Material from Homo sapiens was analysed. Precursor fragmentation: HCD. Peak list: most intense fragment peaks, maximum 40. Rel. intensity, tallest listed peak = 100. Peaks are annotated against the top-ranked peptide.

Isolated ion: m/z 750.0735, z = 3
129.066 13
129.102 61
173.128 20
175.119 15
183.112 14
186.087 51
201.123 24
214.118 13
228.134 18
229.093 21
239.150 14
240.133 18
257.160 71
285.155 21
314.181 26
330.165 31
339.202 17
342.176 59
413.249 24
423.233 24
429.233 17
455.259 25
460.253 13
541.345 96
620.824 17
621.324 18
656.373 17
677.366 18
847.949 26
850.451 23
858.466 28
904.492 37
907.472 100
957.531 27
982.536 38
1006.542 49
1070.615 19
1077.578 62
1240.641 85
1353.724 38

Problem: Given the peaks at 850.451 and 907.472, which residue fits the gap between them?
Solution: The step is 57.021; glycine (G) has residue mass 57.021 and matches it.

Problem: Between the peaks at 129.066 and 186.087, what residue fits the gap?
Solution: The gap is 57.021, which matches glycine (G), residue mass 57.021.

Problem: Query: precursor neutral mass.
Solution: The expression (m/z − 1.00728) × 3 evaluates to 2247.199 Da.

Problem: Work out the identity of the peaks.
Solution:
175.12,y1 +R
541.35,y5
656.37,y6 +D
850.45,y8 +GH
907.47,y9 +G
1006.54,y10 +V
1077.58,y11 +A
1240.64,y12 +Y
620.82,y12 2+
1353.72,y13 +L
677.37,y13 2+
847.95,y16 2+ +NNL
904.49,y17 2+ +L
982.54,y19 2+ +GV
129.07,b2 +GA
186.09,b3 +G
285.16,b4 +V
342.18,b5 +G
257.16,y2-NH3
423.23,b6-H2O
314.18,a5
214.12,internal GVG
228.13,internal LN
229.09,internal NN
455.26,internal LNNL
621.32,y12 2+ isotope

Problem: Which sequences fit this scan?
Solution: GAGVGVLNNLLYAVGGHDGPLVR
Conf.: 99%
Probably co-isolated: SLEVLVADLVNAQK [z=2] - b2 201.12, b3 330.17, b4 429.23, y4 460.25, y8 858.47, y9 957.53, y10 1070.62